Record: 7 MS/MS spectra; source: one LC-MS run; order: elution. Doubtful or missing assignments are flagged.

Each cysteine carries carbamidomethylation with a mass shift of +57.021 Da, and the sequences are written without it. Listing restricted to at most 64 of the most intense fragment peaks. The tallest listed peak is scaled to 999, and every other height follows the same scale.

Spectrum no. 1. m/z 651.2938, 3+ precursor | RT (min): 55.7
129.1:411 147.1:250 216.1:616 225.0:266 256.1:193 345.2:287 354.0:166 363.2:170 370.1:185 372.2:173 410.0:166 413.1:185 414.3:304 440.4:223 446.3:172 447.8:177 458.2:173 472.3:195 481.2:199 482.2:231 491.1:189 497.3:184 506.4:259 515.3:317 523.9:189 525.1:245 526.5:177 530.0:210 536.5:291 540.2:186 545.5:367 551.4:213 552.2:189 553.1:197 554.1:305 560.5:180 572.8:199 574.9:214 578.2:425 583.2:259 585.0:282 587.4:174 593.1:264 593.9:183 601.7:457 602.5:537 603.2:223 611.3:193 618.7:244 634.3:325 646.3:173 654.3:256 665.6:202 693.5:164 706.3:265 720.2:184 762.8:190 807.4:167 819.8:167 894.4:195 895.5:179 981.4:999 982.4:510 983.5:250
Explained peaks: y1-H2O = 129.1; y1 = 147.1; b2 = 216.1; b3 or y3-NH3 = 345.2; y8²⁺ = 447.8; b4 = 458.2; y4 or y9²⁺ = 491.1; b10²⁺ = 530.0; y5 = 578.2; y7 = 807.4; y8 = 894.4; y9 = 981.4; y9 iso1 = 982.4
Assignment: TNELEGNNVSSNDSESQK (99%)
Observed mass: 1950.860 Da

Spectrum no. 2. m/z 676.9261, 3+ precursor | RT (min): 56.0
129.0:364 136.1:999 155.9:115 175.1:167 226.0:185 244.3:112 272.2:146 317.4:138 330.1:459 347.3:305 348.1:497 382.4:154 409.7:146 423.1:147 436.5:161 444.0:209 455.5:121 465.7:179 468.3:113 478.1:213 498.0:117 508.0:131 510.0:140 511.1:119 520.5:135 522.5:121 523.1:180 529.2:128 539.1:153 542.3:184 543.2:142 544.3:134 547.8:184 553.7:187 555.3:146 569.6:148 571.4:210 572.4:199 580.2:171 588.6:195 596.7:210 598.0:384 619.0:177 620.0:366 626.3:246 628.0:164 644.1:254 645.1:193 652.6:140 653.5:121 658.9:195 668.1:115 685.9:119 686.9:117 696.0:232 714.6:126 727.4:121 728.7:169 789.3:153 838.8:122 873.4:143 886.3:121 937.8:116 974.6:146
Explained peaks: immonium Y = 136.1; y1 = 175.1; y2-NH3 = 272.2; y6²⁺ = 382.4; y4 = 539.1; y10²⁺ = 596.7; y5 = 626.3
Assignment: SS[+79.9663]SS[+79.9663]NTLNNNSHSYSNR (20%) / S[+79.9663]SSS[+79.9663]NTLNNNSHSYSNR (10%) / SS[+79.9663]SSNTLNNNS[+79.9663]HSYSNR (10%) / SSS[+79.9663]S[+79.9663]NTLNNNSHSYSNR (5%)
Observed mass: 2027.756 Da

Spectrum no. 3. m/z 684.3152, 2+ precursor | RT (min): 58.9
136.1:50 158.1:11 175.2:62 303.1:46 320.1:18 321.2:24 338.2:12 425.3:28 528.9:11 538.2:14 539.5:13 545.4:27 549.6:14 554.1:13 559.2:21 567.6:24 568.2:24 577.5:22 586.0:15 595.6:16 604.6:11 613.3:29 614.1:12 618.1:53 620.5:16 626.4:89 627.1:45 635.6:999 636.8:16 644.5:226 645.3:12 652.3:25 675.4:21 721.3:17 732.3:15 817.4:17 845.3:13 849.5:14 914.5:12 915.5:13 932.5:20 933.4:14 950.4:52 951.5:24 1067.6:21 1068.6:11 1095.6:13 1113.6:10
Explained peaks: y1 = 175.2; b2-NH3 = 303.1; y2-NH3 = 321.2; y3 = 425.3; precursor-H3PO4²⁺ = 635.6; y5 = 652.3; precursor-H2O²⁺ = 675.4; y6-H3PO4 = 721.3; y7-H3PO4 = 849.5; b8-H3PO4 = 932.5; b8-H3PO4 iso1 = 933.4; y8-H3PO4 = 950.4; y8-H3PO4 iso1 = 951.5; b9-H3PO4 = 1095.6
Assignment: YRTQS[+79.9663]NLSYR (95%) / YRT[+79.9663]QSNLSYR (5%)
Observed mass: 1366.616 Da

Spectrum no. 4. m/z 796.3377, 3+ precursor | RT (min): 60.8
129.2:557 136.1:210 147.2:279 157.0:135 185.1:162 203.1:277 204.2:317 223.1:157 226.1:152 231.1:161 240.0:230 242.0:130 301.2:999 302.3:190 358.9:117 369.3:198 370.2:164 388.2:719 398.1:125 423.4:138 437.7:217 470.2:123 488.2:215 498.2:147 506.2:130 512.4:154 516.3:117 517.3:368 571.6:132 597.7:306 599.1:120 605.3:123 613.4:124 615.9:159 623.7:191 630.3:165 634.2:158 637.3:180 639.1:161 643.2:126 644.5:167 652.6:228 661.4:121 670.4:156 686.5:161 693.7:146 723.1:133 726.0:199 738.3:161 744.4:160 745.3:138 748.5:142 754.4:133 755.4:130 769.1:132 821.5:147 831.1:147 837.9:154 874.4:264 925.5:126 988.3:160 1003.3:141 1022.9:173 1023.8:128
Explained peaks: y1-H2O = 129.2; y1 = 147.2; a2 = 203.1; y2 = 204.2; b2 = 231.1; y3 = 301.2; y4 = 388.2; b7²⁺ or y8²⁺ = 437.7; b4-H2O = 470.2; b4 = 488.2; y5 = 517.3; y6-NH3 = 613.4; y6 = 630.3; y12-H3PO4²⁺ = 644.5; y7 = 744.4; b7 = 874.4
Assignment: TEKEEQEQES[+79.9663]TDENLESPGK (75%) / TEKEEQEQEST[+79.9663]DENLESPGK (25%)
Observed mass: 2385.991 Da

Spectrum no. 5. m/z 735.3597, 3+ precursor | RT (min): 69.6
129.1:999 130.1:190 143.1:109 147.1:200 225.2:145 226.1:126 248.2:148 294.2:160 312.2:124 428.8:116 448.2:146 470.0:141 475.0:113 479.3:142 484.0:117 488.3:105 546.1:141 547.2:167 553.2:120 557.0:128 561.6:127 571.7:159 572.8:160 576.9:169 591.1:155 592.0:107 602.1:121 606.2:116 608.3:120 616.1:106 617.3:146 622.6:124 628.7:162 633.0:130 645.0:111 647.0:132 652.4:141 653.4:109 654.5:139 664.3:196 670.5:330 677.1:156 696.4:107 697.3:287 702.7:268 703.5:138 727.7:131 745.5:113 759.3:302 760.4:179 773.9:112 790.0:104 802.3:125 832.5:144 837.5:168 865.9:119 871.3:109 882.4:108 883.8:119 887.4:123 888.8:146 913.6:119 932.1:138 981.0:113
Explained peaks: y1-H2O = 129.1; y1 = 147.1; y2 = 248.2; b3-NH3 = 312.2; y4 = 448.2; y10²⁺ = 557.0; precursor-H3PO4³⁺ = 702.7; y7 = 759.3; y7 iso1 = 760.4; y8 = 887.4
Assignment: KLSS[+79.9663]SMPNS[+79.9663]PKKPVDSLTK (40%) / KLS[+79.9663]SSMPNS[+79.9663]PKKPVDSLTK (35%) / KLSSS[+79.9663]MPNS[+79.9663]PKKPVDSLTK (25%)
Observed mass: 2203.057 Da

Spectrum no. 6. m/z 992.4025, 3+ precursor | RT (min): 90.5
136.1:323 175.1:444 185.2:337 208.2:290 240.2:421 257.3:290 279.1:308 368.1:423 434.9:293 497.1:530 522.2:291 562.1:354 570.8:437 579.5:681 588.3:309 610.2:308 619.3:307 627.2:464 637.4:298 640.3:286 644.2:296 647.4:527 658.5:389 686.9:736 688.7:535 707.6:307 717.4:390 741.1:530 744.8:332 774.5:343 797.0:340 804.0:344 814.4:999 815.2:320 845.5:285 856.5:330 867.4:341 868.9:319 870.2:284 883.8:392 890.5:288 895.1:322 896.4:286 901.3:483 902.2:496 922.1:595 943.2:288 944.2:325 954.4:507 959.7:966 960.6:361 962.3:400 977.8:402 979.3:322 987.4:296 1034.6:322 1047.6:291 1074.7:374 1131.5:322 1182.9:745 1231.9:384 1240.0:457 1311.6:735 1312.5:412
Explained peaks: y1 = 175.1; b2-H2O = 279.1; a3 = 368.1; b9²⁺ = 522.2; b11-H3PO4²⁺ = 588.3; b11²⁺ = 637.4; b5 = 647.4; b12²⁺ = 686.9; y6 = 717.4; y7 = 814.4; y7 iso1 = 815.2; y8 = 901.3; precursor-H3PO4³⁺ = 959.7; y10 = 1131.5
Assignment: ES[+79.9663]VHNHSDGDDVDIPM[+15.9949]DDSPVNEEAR (75%) / ESVHNHS[+79.9663]DGDDVDIPM[+15.9949]DDSPVNEEAR (25%)
Observed mass: 2974.186 Da

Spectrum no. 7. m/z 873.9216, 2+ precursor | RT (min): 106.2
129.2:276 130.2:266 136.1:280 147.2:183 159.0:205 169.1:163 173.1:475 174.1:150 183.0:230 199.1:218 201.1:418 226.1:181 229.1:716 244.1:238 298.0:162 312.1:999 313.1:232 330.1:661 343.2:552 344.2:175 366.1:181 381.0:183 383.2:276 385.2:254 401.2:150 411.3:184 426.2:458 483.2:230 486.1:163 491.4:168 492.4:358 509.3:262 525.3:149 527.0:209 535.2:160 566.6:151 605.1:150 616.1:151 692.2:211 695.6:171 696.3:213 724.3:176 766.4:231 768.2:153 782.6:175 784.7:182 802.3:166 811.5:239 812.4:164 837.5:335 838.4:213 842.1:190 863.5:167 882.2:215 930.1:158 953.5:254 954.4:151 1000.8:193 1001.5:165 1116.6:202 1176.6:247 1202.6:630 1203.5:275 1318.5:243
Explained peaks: y1-H2O = 129.2; immonium Y = 136.1; y1 = 147.2; a2 = 201.1; b2 = 229.1; b3-H2O = 312.1; b3 = 330.1; y3 = 343.2; a4 = 401.2; b4-H2O = 411.3; y4-H3PO4 = 426.2; y6 = 724.3; a7 = 766.4; y7 = 811.5; y9 = 953.5; y9 iso1 = 954.4; y10 = 1116.6; y12 = 1318.5
Assignment: LDTVSDYAASVTT[+79.9663]PVK (95%)
Observed mass: 1745.829 Da

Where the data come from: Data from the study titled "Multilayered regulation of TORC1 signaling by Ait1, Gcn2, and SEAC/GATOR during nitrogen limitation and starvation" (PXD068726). The sample was taken from Saccharomyces cerevisiae. Digestion of the proteins employed trypsin. Mass spectrometer: Orbitrap Fusion Lumos. Fragments were measured at unit resolution, so match them within 0.5 m/z.